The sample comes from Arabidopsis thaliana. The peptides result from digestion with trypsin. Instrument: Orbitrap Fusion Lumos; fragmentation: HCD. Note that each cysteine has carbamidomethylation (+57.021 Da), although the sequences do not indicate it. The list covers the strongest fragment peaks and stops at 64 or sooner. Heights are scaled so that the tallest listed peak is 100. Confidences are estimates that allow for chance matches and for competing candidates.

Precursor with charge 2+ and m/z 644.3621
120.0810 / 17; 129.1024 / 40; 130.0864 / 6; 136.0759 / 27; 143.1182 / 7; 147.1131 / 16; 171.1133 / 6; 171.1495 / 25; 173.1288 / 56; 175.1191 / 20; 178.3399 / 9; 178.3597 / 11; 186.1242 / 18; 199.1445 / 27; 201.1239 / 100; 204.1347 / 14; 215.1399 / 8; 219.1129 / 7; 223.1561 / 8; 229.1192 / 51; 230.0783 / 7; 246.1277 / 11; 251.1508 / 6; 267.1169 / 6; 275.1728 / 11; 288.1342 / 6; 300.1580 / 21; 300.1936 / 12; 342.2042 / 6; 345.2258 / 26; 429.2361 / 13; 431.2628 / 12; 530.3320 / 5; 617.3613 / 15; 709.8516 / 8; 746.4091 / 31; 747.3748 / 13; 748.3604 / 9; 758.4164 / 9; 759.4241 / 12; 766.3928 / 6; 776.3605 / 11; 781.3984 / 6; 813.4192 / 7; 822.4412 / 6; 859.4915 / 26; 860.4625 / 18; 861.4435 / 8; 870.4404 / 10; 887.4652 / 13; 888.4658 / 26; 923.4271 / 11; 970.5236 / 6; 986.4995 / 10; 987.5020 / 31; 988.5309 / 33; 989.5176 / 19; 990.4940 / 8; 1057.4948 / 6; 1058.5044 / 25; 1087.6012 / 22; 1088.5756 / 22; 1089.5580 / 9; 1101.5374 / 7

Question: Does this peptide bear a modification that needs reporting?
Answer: None.

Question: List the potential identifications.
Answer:
* SIVEIESVGVAGK, very high

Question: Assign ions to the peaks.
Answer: y(1)-H2O 129.1024; y(1)-NH3 130.0864; y(1) 147.1131; a(2) 173.1288; y(2)-H2O 186.1242; b(2) 201.1239; y(2) 204.1347; y(3) 275.1728; b(3) 300.1936; int(IVE) 342.2042; b(4) 429.2361; y(5) 431.2628; y(6) 530.3320; y(7) 617.3613; y(8) 746.4091; y(9) 859.4915; y(10)-H2O 970.5236; y(10) 988.5309; y(11) 1087.6012

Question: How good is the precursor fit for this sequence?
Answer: Error in ppm: +1.1 (calculated m/z 644.3614).